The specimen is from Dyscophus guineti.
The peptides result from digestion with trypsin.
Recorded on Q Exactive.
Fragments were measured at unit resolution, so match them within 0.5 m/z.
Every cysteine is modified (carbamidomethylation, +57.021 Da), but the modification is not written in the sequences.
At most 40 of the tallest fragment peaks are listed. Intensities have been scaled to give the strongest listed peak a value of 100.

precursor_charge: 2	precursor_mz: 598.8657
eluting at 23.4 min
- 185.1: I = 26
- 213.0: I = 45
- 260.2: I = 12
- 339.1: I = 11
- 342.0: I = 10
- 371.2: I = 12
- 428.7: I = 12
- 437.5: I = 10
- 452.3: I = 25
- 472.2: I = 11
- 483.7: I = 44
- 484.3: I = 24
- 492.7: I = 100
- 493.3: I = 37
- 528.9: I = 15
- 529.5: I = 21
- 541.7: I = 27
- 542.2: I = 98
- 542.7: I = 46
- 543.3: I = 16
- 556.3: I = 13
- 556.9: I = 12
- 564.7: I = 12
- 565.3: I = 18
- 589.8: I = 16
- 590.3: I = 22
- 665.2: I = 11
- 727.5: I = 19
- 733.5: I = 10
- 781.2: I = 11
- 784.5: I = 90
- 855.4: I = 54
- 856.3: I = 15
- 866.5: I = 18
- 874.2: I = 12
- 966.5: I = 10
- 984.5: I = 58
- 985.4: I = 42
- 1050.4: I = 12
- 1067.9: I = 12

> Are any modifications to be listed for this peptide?
None to report.

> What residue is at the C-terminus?
That is lysine (K).

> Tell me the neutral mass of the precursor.
1195.717 Da [(m/z − 1.00728) × 2].

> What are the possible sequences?
IVEAGEPLKIK (prob. 99%)

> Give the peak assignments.
y2 260.2, y6 727.5, y7 784.5, y8 855.4, y9 984.5, y9^2 492.7, y10^2 542.2, b2 213.0, b3 342.0, b10 1050.4, y3-NH3 371.2, y9-H2O 966.5, b5-H2O 452.3, a2 185.1, precursor-H2O^2 589.8, y8 M+1 856.3, y9 M+1 985.4